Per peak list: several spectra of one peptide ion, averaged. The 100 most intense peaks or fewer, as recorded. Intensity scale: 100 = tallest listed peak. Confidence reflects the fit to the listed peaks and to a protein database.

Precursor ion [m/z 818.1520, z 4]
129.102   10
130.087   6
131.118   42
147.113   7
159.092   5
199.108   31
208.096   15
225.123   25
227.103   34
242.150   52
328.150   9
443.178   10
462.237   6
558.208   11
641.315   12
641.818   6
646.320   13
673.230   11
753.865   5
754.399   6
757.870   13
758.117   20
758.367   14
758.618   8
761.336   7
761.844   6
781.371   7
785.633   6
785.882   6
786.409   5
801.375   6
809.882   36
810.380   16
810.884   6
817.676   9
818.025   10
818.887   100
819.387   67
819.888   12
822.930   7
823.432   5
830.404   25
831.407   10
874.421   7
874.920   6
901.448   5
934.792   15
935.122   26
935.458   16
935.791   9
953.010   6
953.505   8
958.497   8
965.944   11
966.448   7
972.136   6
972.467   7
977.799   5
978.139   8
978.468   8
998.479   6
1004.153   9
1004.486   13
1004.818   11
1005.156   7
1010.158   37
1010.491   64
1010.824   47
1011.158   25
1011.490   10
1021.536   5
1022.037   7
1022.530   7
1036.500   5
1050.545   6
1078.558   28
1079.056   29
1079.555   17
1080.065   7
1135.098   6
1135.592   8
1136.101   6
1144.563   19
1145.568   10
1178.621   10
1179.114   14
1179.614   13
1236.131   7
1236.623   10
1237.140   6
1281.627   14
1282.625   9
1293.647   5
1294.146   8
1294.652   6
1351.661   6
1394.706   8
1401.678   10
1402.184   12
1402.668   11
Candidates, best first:
1. IQPETDDDSIGGHFLHLLHGEKPSPSWEK	confident
Elemental formula: C146H217N39O47 | Calculated mass: 3268.5789 Da | Share of listed intensity explained: 66% | Backbone bonds with an ion: 20 of 28
Peak labels: 129.102: y1-18 | 130.087: y1-17 | 147.113: y1 | 159.092: imm. W | 199.108: internal PE-28 | 225.123: b2-17 | 227.103: internal PE | 242.150: b2 | 328.150: internal PET | 443.178: internal PETD | 462.237: y3 | 558.208: internal PETDD | 641.315: y11(2+) | 641.818: y11(2+)+i | 646.320: y5 | 673.230: internal PETDDD | 754.399: y13(2+) | 757.870: y27(4+) | 758.117: y27(4+)+i | 758.367: y27(4+)+2i | 758.618: y27(4+)+3i | 822.930: y14(2+) | 823.432: y14(2+)+i | 830.404: y7 | 831.407: y7+i | 934.792: y25(3+) | 935.122: y25(3+)+i | 935.458: y25(3+)+2i | 935.791: y25(3+)+3i | 953.010: y16(2+) | 953.505: y16(2+)+i | 958.497: y8 | 977.799: y26(3+) | 978.139: y26(3+)+i | 978.468: y26(3+)+2i | 1010.158: y27(3+) | 1010.491: y27(3+)+i | 1010.824: y27(3+)+2i | 1011.158: y27(3+)+3i | 1021.536: y17(2+) | 1022.037: y17(2+)+i | 1022.530: y17(2+)+2i | 1078.558: y19(2+) | 1079.056: y19(2+)+i | 1079.555: y19(2+)+2i | 1080.065: y19(2+)+3i | 1135.098: y20(2+) | 1135.592: y20(2+)+i | 1136.101: y20(2+)+2i | 1144.563: y10 | 1145.568: y10+i | 1178.621: y21(2+) | 1179.114: y21(2+)+i | 1179.614: y21(2+)+2i | 1236.131: y22(2+) | 1236.623: y22(2+)+i | 1237.140: y22(2+)+2i | 1281.627: y11 | 1282.625: y11+i | 1293.647: y23(2+) | 1294.146: y23(2+)+i | 1294.652: y23(2+)+2i | 1394.706: y12 | 1401.678: y25(2+) | 1402.184: y25(2+)+i | 1402.668: y25(2+)+2i

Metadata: Sample organism: Escherichia coli. Which fragmentation method? HCD.